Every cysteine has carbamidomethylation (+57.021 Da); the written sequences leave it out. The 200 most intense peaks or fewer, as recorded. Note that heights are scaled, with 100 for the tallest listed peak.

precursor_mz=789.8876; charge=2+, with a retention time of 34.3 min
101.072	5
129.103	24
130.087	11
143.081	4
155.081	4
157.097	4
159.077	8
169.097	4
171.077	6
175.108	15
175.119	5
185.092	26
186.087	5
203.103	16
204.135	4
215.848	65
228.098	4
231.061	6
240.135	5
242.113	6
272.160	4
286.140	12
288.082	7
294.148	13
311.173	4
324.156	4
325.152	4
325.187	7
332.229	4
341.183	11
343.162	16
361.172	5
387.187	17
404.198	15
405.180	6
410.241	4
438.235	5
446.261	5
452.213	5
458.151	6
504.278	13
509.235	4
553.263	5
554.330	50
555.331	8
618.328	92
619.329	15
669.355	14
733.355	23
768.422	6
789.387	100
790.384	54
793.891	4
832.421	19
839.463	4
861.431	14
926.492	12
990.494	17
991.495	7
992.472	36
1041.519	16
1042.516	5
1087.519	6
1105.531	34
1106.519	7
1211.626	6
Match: TTTGLDSAVDPVQM[Oxidation]K (0.99)
PTMs: oxidation on M14
Molecular formula: C65H111N17O26S
Calculated mass: 1577.7607 Da
Intensity explained: 53%
Backbone bonds with an ion: 8 of 14
Species: Homo sapiens
Precursor neutral mass: 1577.761 Da
Residues the ladder does not order: T3-G4, S7-A8, P11-Q13, M14-K15
Annotated peaks: immonium Q = 101.07, y1-H2O = 129.10, y1-NH3 = 130.09, int(TG) = 159.08, a2 = 175.11, b2-H2O = 185.09, b2 = 203.10, int(TGL) = 272.16, b3-H2O = 286.14, y2 = 294.15, int(PVQ) = 325.19, b4-H2O = 343.16, b4 = 361.17, int(TGLD) = 387.19, y3-H2O = 404.20, y3-NH3 = 405.18, y10^2 = 553.26, y5-CH4SO = 554.33, y5-CH4SO 13C = 555.33, y5 = 618.33, y5 13C = 619.33, y6-CH4SO = 669.36, y6 = 733.36, y7-CH4SO = 768.42, y7 = 832.42, y8-CH4SO = 839.46, y9-CH4SO = 926.49, y9 = 990.49, y9 13C = 991.50, y10-CH4SO = 1041.52, y10-CH4SO 13C = 1042.52, y10-H2O = 1087.52, y12-CH4SO = 1211.63
Probable second peptide in the scan: DDGSTLMEIDGDKGK (2+), giving y2 = 204.14, b2 = 231.06, b3 = 288.08, y3 = 332.23, y5 = 504.28, y8 = 861.43, y9 = 992.47

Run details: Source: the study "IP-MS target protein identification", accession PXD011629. Recorded for this sample: material: SDS-PAGE gel band of immunoprecipitate; treatment: immunoprecipitation with monoclonal antibody; extract: antibody pull-down, in-gel digest. Digestion of the proteins employed trypsin. Spectra were acquired by HCD fragmentation.